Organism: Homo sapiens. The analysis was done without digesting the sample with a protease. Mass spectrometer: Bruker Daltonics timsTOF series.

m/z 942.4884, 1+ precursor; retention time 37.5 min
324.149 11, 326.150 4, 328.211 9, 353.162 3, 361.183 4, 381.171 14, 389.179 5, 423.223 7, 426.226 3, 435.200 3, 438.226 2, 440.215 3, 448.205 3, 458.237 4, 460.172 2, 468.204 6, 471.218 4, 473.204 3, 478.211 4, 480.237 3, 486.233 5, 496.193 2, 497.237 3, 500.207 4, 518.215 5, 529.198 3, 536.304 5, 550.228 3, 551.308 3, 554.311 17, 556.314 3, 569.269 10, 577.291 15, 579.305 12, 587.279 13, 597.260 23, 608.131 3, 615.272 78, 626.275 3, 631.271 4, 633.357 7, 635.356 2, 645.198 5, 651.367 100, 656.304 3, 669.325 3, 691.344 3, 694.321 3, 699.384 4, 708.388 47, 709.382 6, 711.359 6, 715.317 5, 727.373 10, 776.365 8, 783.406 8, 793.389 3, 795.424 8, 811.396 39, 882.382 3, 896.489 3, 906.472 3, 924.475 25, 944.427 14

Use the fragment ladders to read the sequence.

The precursor appears at m/z 942.4884 with charge 1+; its neutral mass is 941.481 Da.

y ladder, read from the C-terminal end, beginning with water plus a proton (19.018):
y? 554.311: +535.293 = a gap of unknown composition
y? 651.367: +97.056 = P
y? 708.388: +57.021 = G
y? 795.424: +87.036 = S
From the last y ion up to MH+: 147.06 = F

The b-ion series, read from the N-terminus, with a start of 1.007 (one proton):
b? 389.179: +388.172 = a gap of unknown composition
b? 486.233: +97.054 = P
b? 615.272: +129.039 = E
b? 811.396: +196.124 = possibly P + V (order not shown)
MH+ minus water minus the last b ion: 113.08 = L/I

Reading, N- to C-terminus: FSGPPE[196.124]L (unresolved stretches are given as masses). L stands for leucine or isoleucine, which have the same mass.

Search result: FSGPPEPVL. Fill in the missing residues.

196.124: PV, 196.121 by calculation
The whole peptide comes to 941.486 Da, against 941.481 measured.

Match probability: 99%
Peaks accounted for: y6 = 651.367; b6 = 615.272; y7 = 708.388; b8 = 811.396; parent-H2O = 924.475; b6-H2O = 597.260; y5 = 554.311; internal-GPPE = 381.171; a6 = 587.279; internal-PPE = 324.149; y8 = 795.424; a8 = 783.406; y6-H2O = 633.357; internal-PEPV = 423.223; y7 M+1 = 709.382; b5 = 486.233; y5-H2O = 536.304; b4 = 389.179; a5 = 458.237; a4 = 361.183; b7-H2O = 694.321; b8-H2O = 793.389